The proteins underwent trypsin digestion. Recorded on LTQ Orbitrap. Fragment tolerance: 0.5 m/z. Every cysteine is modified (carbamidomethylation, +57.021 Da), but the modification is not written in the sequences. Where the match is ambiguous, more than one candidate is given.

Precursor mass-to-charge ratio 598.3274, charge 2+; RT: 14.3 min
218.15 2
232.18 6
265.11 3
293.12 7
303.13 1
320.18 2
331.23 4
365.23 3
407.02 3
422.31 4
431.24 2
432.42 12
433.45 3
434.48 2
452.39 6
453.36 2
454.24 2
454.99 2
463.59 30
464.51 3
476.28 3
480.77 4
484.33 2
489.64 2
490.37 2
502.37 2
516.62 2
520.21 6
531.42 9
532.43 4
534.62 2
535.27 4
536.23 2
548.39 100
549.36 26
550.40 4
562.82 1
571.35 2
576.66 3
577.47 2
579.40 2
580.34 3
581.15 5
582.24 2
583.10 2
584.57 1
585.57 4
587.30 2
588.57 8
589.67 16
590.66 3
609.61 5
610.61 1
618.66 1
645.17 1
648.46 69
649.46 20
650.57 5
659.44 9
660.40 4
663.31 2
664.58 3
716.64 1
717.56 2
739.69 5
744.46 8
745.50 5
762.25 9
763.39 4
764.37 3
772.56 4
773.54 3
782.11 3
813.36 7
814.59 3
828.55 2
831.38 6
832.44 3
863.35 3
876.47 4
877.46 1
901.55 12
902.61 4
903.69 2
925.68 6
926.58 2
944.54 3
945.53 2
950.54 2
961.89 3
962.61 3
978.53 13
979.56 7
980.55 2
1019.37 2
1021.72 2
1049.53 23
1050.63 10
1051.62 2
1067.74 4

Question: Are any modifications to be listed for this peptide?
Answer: The answer is no.

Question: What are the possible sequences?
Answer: YRIDPVSFAK
Estimated confidence: confident, 99%

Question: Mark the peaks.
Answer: {"218.15": "y2", "365.23": "y3", "452.39": "y4", "648.46": "y6", "876.47": "y8", "320.18": "b2", "548.39": "b4", "744.46": "b6", "831.38": "b7", "978.53": "b8", "1049.53": "b9", "531.42": "b4-NH3", "589.67": "p-H2O²⁺", "453.36": "y4 13C", "532.43": "b4-NH3 13C", "549.36": "b4 13C", "649.46": "y6 13C", "832.44": "b7 13C", "877.46": "y8 13C", "979.56": "b8 13C", "1050.63": "b9 13C"}